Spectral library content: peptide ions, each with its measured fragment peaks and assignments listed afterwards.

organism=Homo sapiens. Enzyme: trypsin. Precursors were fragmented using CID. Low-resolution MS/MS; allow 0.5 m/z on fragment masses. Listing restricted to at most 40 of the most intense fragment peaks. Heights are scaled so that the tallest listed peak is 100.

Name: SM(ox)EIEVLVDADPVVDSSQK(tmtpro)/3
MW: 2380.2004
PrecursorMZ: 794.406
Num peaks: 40
451.28 48 y1
452.26 13 y1 M+1
579.42 46 y2
580.35 13 y2 M+1
582.39 34 y8 2+
597.32 11
639.85 20 y9 2+
640.36 18
666.38 17 y3
705.35 30 b6
706.31 19
732.89 92 y11 2+
733.41 89
733.95 21
762.41 17
768.05 28
768.51 21
774.58 26
775.10 28
776.49 29
777.37 39
782.41 26
782.87 31 y12 2+
783.50 21
785.94 21
818.39 21 b7
819.30 14 b7 M+1
838.94 29 y13 2+
839.46 23
868.48 32 y5
869.48 13 y5 M+1
888.96 14 y14 2+
917.52 100 b8
918.50 52 b8 M+1
919.43 22
953.55 13
1103.55 16 b10
1104.57 13 b10 M+1
1218.53 13 b11
1219.57 13
Confidence: 99%

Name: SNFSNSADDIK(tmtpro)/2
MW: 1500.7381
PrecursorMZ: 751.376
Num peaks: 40
349.18 6 b3
451.39 100 y1
452.40 7 y1 M+1
532.27 4 b5-H2O
564.45 22 y2
577.45 5 y8 2+
620.26 5 b6-NH3
637.30 6 b6
650.86 15 y9 2+
651.46 8
673.29 6
674.26 4
679.48 17 y3
690.27 5 b7-H2O
691.33 9 b7-NH3
698.38 5
708.40 7 b7
730.01 16
733.44 26
733.91 8
734.44 12
742.38 16 prec-H2O 2+
742.93 33
743.55 5
794.50 32 y4
795.53 6 y4 M+1
823.40 6 b8
865.54 21 y5
938.38 9 b9
952.57 22 y6
953.58 4 y6 M+1
1016.43 9
1017.44 6
1033.42 12 b10-H2O
1034.44 21 b10-NH3
1035.42 5 b10-NH3 M+1
1051.50 26 b10
1052.38 6 b10 M+1
1066.63 11 y7
1153.68 10 y8
Confidence: 99%